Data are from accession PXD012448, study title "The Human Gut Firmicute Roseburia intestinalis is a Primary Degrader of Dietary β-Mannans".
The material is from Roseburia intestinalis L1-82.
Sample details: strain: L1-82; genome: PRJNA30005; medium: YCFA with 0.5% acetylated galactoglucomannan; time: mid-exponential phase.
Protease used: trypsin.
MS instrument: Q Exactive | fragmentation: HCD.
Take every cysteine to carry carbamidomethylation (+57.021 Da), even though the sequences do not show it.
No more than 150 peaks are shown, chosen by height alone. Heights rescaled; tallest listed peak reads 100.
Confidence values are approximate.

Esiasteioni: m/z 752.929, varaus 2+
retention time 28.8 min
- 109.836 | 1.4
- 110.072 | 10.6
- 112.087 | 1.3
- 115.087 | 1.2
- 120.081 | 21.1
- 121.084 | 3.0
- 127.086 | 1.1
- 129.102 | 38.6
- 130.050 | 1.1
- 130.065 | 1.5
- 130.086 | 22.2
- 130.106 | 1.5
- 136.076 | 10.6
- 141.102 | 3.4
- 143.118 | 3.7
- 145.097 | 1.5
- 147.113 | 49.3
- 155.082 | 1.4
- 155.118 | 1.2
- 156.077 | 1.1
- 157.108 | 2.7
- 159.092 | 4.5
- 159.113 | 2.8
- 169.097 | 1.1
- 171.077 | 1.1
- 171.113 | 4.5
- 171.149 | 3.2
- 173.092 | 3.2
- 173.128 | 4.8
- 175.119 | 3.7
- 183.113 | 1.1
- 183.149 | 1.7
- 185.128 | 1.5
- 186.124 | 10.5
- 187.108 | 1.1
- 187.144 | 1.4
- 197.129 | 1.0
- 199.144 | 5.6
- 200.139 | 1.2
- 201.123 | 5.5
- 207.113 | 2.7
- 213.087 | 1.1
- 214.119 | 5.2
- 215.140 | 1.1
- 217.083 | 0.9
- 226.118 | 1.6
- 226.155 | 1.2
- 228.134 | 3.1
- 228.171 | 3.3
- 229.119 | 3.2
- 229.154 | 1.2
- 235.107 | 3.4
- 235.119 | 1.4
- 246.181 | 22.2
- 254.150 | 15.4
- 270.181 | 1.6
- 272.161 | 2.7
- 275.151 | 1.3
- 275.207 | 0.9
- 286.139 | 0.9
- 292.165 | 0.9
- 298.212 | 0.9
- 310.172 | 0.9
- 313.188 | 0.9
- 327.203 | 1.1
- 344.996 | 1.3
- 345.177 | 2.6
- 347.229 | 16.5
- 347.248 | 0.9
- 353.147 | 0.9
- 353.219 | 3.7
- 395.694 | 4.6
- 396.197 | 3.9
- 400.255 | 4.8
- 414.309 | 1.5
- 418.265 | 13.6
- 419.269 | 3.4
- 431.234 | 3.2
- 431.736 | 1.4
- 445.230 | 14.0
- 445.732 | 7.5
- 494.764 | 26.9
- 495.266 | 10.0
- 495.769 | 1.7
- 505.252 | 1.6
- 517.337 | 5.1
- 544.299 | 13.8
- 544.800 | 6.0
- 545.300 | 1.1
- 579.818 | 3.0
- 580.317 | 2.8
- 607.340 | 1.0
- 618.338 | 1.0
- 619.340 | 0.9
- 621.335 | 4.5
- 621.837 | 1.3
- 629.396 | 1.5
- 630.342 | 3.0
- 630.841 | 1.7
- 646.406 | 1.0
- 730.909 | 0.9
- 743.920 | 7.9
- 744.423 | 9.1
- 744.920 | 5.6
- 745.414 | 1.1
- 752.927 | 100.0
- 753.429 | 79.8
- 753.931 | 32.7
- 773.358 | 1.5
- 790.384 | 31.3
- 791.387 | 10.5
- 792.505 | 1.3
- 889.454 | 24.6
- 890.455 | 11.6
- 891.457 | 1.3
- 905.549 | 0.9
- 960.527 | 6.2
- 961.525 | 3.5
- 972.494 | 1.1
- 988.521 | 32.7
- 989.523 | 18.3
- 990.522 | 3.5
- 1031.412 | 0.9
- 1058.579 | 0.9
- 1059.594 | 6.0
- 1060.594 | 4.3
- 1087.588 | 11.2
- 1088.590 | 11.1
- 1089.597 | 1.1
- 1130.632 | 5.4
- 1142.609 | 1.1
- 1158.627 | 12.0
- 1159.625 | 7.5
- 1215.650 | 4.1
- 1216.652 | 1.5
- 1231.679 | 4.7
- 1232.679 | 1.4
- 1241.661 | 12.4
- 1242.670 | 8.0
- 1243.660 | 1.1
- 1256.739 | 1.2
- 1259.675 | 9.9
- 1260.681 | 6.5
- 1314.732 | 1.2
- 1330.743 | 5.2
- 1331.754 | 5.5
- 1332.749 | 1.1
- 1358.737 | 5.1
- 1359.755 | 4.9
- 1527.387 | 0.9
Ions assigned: y1+ +K 147.113, y2+ +V 246.181, y3+ +T 347.229, y4+ +A 418.265, y5+ +V 517.337, b4+ 505.252, b5+ +I 618.338, b7+ +GD 790.384, b7++ 395.694, b8+ +V 889.454, b8++ 445.230, b9+ +V 988.521, b9++ 494.764, b10+ +V 1087.588, b10++ 544.299, b11+ +A 1158.627, b11++ 579.818, b12+ +T 1259.675, b12++ 630.342, b13+ +V 1358.737, y1-H2O+ 129.102, y1-NH3+ 130.086, y2-H2O+ 228.171, y2-NH3+ 229.154, y4-H2O+ 400.255, y13-H2O+ 1330.743, b7-NH3+ 773.358, b12-H2O+ 1241.661, b12-H2O++ 621.335, a9+ 960.527, a10+ 1059.594, a11+ 1130.632, a12+ 1231.679, parent-H2O++ 743.920, parent++ 752.927, internal IG-CO 143.118, internal AT-CO 145.097, internal AT-H2O 155.082, internal IG 171.113, internal VV-CO 171.149, internal AT 173.092, internal TV-CO 173.128, internal TV-H2O 183.113, internal VV 199.144, internal NI-CO 200.139, internal TV 201.123, internal YA-CO 207.113, internal NI 228.134, internal YA 235.107, internal VAT-H2O 254.150, internal VVA 270.181, internal VAT 272.161, internal IGD 286.139, internal VVV 298.212, Imm-R-NH3 112.087, Imm-Y 136.076, b7++ M+1 396.197, y4+ M+1 419.269, b8++ M+1 445.732, b9++ M+1 495.266, b9++ M+2 495.769, b10++ M+1 544.800, b10++ M+2 545.300, b11++ M+1 580.317, b12-H2O++ M+1 621.837, b12++ M+1 630.841, parent-H2O++ M+1 744.423, parent-H2O++ M+2 744.920, parent++ M+1 753.429, parent++ M+2 753.931, b7+ M+1 791.387, b8+ M+1 890.455, b8+ M+2 891.457, a9+ M+1 961.525, b9+ M+1 989.523, b9+ M+2 990.522, a10+ M+1 1060.594, b10+ M+1 1088.590, b10+ M+2 1089.597, b11+ M+1 1159.625, a12+ M+1 1232.679, b12-H2O+ M+1 1242.670, b12+ M+1 1260.681, y13-H2O+ M+1 1331.754, y13-H2O+ M+2 1332.749
Candidate: RYANIGDVVVATVK [almost certain, 99%]
Molecular formula: C67H113N19O20 | Monoisotopic mass: 1503.8409 Da | Cleavages seen: 9 of 13 | Source protein: Large ribosomal subunit protein uL14 (rplN, C7GCZ5) | Position in protein: 31-44